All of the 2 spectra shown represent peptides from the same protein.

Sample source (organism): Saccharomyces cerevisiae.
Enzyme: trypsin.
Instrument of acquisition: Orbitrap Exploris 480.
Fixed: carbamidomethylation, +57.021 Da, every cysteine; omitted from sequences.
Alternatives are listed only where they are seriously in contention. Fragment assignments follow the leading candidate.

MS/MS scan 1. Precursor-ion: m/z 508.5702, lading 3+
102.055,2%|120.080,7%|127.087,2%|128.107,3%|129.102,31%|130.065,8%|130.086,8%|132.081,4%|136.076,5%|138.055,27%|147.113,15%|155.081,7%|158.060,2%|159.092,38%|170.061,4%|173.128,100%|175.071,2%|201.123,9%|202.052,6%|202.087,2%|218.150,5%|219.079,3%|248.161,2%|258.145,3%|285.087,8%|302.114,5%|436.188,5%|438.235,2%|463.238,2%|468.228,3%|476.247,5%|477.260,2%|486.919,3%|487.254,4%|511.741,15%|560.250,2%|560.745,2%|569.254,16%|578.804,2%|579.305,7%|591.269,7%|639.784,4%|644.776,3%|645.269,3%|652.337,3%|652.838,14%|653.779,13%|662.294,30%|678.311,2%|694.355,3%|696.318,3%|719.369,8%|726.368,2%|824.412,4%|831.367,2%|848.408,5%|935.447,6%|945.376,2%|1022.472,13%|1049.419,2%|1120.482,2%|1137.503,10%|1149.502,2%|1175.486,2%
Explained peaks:
- 147.113: y1 +K
- 476.247: y4 +NSQ
- 591.269: y5 +D
- 719.369: y6 +K
- 848.408: y7 +E
- 935.447: y8 +S
- 468.228: y8^2
- 1022.472: y9 +S
- 511.741: y9^2
- 1137.503: y10 +D
- 569.254: y10^2
- 662.294: y11^2 +W
- 201.123: b2 +SL
- 129.102: y1-H2O
- 130.086: y1-NH3
- 258.145: y2-NH3
- 1120.482: y10-NH3
- 560.250: y10-H2O^2
- 560.745: y10-NH3^2
- 653.779: y11-NH3^2
- 173.128: a2
- 175.071: internal SS
- 302.114: internal WD
- 102.055: Imm-E
- 159.092: Imm-W
Top candidate: SLWDSSEKDNSQK, 0.99

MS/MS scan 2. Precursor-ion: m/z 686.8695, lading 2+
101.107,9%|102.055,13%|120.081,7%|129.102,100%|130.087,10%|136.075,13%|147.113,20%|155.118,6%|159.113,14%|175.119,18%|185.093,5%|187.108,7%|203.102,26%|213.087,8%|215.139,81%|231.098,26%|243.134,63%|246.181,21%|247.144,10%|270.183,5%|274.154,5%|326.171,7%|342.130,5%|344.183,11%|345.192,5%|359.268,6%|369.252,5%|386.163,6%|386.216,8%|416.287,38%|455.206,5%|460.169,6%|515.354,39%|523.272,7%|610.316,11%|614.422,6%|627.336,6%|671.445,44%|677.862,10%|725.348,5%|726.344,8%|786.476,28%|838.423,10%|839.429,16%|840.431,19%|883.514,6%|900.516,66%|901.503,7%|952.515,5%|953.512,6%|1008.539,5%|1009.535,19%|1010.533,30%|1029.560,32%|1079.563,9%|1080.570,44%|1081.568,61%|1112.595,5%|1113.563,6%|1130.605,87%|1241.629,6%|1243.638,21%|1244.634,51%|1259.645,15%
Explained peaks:
- 147.113: y1 +K
- 246.181: y2 +V
- 359.268: y3 +L
- 416.287: y4 +G
- 515.354: y5 +V
- 614.422: y6 +V
- 671.445: y7 +G
- 786.476: y8 +D
- 900.516: y9 +N
- 1029.560: y10 +E
- 1130.605: y11 +T
- 1259.645: y12 +E
- 243.134: b2 +LE
- 344.183: b3 +T
- 129.102: y1-H2O
- 130.087: y1-NH3
- 1112.595: y11-H2O
- 1241.629: y12-H2O
- 326.171: b3-H2O
- 215.139: a2
- 677.862: parent-H2O^2
- 203.102: internal ET-CO
- 213.087: internal ET-H2O
- 231.098: internal ET
- 270.183: internal VGL
- 369.252: internal VVGL
- 460.169: internal TEND
- 101.107: Imm-K
- 102.055: Imm-E
Top candidate: LETENDGVVGLVK, 0.99

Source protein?
Succinate dehydrogenase [ubiquinone] cytochrome b small subunit, mitochondrial (SDH4, P37298).

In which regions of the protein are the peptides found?
LETENDGVVGLVK (151-163), SLWDSSEKDNSQK (164-176).

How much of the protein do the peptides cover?
They cover 26 of 181 residues (14%).